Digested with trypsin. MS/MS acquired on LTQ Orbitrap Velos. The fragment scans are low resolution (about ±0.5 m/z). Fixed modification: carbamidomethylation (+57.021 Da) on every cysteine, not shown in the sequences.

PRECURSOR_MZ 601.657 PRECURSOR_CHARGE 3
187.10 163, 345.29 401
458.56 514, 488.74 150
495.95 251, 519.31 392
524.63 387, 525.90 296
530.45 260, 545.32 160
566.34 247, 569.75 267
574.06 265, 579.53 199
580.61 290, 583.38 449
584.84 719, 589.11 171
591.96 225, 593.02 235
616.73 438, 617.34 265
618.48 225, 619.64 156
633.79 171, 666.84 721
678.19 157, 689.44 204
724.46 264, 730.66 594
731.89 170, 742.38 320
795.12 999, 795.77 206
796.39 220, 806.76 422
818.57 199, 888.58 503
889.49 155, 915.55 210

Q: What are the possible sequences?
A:
- TLEKVTSEPEAVSEKR 0.99

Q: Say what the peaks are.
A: a2 = 187.10 | y6^2+ = 345.29 | y8^2+ = 458.56 | y4 = 519.31 | y14^3+ = 530.45 | y10^2+ = 566.34 | y11^2+ = 616.73 | y12^2+ = 666.84 | y6 = 689.44 | y13^2+ = 730.66 | y14^2+ = 795.12 | y7 = 818.57 | b8 = 888.58 | b8 isotope = 889.49 | y8 = 915.55